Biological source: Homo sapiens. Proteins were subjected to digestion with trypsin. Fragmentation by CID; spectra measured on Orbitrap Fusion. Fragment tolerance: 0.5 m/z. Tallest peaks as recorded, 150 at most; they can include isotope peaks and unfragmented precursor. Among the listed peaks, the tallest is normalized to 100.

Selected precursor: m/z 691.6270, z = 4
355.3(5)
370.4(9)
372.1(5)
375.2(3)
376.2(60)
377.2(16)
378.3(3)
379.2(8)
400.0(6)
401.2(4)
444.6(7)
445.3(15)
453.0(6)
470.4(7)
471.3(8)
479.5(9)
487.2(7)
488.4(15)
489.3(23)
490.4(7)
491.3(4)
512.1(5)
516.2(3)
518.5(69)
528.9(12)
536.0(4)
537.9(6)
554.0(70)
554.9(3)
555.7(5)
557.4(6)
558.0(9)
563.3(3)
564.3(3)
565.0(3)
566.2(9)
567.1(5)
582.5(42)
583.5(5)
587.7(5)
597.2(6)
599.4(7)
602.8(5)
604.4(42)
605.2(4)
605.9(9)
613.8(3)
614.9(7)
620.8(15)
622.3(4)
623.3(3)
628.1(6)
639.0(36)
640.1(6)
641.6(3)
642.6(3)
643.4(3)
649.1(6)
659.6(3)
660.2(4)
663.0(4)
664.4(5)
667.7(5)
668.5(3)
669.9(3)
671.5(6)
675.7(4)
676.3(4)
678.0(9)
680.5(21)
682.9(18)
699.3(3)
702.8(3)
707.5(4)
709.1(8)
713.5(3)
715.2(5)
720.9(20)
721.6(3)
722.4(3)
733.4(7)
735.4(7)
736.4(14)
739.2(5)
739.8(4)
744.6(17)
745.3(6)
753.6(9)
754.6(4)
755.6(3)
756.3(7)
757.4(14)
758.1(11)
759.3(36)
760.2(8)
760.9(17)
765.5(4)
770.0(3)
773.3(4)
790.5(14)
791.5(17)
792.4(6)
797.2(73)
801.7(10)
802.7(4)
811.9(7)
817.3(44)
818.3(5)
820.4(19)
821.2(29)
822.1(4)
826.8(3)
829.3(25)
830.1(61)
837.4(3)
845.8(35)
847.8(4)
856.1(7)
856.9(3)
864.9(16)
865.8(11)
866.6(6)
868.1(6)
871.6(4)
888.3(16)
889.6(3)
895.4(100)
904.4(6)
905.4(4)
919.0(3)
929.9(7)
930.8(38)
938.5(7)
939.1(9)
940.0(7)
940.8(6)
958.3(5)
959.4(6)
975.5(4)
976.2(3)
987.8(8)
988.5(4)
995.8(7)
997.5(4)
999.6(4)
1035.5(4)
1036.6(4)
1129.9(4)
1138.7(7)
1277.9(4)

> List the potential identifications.
[TMT6plex]-AVAGASAMFAGLQDLGVANGEDLK[TMT6plex], confident

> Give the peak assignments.
376.2  y1
377.2  y1 isotope
488.4  y7²⁺
489.3  y2
490.4  y2 isotope
599.4  b5
604.4  y3
605.2  y3 isotope
639.0  b12²⁺
680.5  y11²⁺
733.4  y4
744.6  y12²⁺
757.4  b7
790.5  y5
817.3  b15²⁺
820.4  y14-H2O²⁺
829.3  y14²⁺
845.8  b16²⁺
864.9  y15²⁺
888.3  b8
895.4  b17²⁺
904.4  y6
905.4  y6 isotope
930.8  b18²⁺
975.5  y7
1035.5  b9

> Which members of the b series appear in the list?
b5, b7, b8, b9, b12, b15, b16, b17 and b18.

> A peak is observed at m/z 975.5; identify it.
The m/z 975.5 peak is y7, meaning the last 7 residues (ANGEDLK), charge 1+.